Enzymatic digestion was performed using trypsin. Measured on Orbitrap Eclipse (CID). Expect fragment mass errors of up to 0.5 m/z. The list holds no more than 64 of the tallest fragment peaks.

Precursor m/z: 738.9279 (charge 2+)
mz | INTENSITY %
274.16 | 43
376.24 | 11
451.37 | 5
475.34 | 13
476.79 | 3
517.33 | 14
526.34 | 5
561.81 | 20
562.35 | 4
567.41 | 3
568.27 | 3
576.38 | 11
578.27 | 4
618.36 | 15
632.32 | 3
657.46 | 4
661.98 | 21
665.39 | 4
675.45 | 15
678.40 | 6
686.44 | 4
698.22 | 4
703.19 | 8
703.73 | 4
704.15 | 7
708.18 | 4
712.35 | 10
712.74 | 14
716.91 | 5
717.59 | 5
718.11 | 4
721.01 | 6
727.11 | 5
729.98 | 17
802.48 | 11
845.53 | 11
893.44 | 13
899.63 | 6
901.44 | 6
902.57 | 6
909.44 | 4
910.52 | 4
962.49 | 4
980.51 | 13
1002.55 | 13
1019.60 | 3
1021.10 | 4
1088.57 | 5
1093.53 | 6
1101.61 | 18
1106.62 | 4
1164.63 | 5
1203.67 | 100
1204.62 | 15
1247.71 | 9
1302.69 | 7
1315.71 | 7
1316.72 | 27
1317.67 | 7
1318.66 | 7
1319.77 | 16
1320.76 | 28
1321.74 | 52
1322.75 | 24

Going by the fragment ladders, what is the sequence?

The neutral mass is 1475.841 Da for the 2+ precursor at m/z 738.9279.

y series read C-terminus first; origin at water plus a proton (19.018):
y2 274.16: +255.14 = a gap that could be R + V
y ion 632.32: +358.16 = unidentified residues
y ion 802.48: +170.16 = a gap that could be A + V, or G + L/I
y ion 901.44: +98.96 = V
y ion 1002.55: +101.11 = T
y ion 1101.61: +99.06 = V
Mass difference, last y ion to MH+: 375.24 = A with the terminal +304.21

Beginning at a proton (1.007), read the b ions from the N-terminus:
b1 376.24: +375.23 = A with the terminal +304.21
b2 475.34: +99.10 = V
b3 576.38: +101.04 = T
b4 675.45: +99.07 = V
b6 845.53: +170.08 = a gap that could be A + V, or G + L/I
b7 902.57: +57.04 = G
b8 1088.57: +186.00 = W
b9 1203.67: +115.10 = D
b10 1302.69: +99.02 = V
Last b ion to whole peptide (MH+, less water): 156.15 = R

What the steps support is [TMTpro]-AVTV[170.08]GWDVR; they leave the rest open.

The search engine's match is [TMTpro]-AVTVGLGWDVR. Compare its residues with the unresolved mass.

GL accounts for the 170.08 gap (calc. 170.106).
Total: 1475.842 Da calculated, 1475.841 Da from the precursor.

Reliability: 99%
Annotation:
y2: 274.16
b1: 376.24
y8^2: 451.37
b2: 475.34
b3: 576.38
y5: 632.32
b4-H2O: 657.46
b4: 675.45
precursor-H2O^2: 729.98
y7: 802.48
b6: 845.53
y8: 901.44
b7: 902.57
y9: 1002.55
b8: 1088.57
y10: 1101.61
b9: 1203.67
b9+i: 1204.62
b10: 1302.69